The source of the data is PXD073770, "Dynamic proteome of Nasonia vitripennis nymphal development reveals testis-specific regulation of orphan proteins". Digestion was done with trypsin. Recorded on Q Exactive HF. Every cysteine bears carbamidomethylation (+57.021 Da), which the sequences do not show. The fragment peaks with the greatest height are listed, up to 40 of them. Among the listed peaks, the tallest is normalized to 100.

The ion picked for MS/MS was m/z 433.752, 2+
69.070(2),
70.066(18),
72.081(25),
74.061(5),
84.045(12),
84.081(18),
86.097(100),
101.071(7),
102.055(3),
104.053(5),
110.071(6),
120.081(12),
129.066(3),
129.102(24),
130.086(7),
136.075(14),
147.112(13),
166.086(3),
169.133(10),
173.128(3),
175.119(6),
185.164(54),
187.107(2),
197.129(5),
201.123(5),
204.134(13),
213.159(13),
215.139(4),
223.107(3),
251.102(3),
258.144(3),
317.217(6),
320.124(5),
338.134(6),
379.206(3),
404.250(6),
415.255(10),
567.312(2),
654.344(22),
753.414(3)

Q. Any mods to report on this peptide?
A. No, there is none to report.

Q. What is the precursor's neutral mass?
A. The expression (m/z − 1.00728) × 2 evaluates to 865.489 Da.

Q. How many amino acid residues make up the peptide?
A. The peptide is 8 residues long.

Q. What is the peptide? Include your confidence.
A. IVSYSIGK
Match probability: 99%

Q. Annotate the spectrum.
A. 72.081 (immonium V); 84.081 (immonium K-NH3); 86.097 (immonium L/I); 129.102 (y1-H2O); 130.086 (y1-NH3); 136.075 (immonium Y); 147.112 (y1); 173.128 (internal-SI-CO); 185.164 (a2); 187.107 (y2-NH3); 201.123 (internal-SI); 204.134 (y2); 213.159 (b2); 223.107 (internal-SY-CO); 251.102 (internal-SY); 258.144 (internal-SIG); 317.217 (y3); 320.124 (internal-SYS-H2O); 338.134 (internal-SYS); 404.250 (y4); 567.312 (y5); 654.344 (y6); 753.414 (y7)

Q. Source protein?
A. F-actin-capping protein subunit alpha (100123517, A0A7M7G7P7), residues 277 to 284.

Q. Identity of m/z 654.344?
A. m/z 654.344 is labelled y6, which refers to the last 6 residues (SYSIGK), charge 1+.

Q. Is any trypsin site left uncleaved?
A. Missed sites: 0.